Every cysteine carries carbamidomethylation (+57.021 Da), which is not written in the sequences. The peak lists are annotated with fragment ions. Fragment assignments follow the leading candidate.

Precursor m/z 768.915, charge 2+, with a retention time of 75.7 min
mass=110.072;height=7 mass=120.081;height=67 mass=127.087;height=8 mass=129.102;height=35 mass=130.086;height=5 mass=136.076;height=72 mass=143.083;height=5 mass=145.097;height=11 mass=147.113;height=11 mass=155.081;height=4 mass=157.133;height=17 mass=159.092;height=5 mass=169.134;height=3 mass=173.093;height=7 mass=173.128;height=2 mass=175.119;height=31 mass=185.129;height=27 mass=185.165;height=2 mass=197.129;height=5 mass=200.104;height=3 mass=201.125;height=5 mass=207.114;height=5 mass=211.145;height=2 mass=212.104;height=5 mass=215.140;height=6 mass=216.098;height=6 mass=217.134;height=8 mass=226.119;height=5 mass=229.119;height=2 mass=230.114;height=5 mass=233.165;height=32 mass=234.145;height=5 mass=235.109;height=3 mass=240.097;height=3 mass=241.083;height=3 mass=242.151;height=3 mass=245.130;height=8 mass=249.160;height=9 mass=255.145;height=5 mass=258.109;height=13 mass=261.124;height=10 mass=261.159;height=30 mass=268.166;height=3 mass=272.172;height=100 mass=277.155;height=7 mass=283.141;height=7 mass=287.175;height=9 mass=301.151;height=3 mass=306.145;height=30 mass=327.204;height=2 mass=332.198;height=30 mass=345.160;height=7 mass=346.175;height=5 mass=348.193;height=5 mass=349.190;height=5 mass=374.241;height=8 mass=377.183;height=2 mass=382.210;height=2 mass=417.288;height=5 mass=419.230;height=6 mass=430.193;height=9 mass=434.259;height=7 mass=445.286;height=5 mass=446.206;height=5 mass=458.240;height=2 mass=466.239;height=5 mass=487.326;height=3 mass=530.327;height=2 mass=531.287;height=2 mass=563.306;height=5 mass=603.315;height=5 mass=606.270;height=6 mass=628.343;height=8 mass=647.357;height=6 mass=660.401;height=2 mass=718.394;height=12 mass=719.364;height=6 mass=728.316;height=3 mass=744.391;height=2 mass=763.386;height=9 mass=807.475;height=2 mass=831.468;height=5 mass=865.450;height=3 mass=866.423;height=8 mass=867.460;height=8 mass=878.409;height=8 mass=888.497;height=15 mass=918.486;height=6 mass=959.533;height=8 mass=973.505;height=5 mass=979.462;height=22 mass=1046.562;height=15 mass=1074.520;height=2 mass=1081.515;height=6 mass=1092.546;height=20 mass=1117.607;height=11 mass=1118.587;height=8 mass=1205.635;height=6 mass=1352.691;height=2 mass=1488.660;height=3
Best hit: no reliable match

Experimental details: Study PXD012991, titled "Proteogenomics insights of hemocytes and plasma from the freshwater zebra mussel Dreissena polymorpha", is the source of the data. The biological material was derived from Dreissena polymorpha. Peptides were produced with trypsin as the protease. The measurements were made on Q Exactive.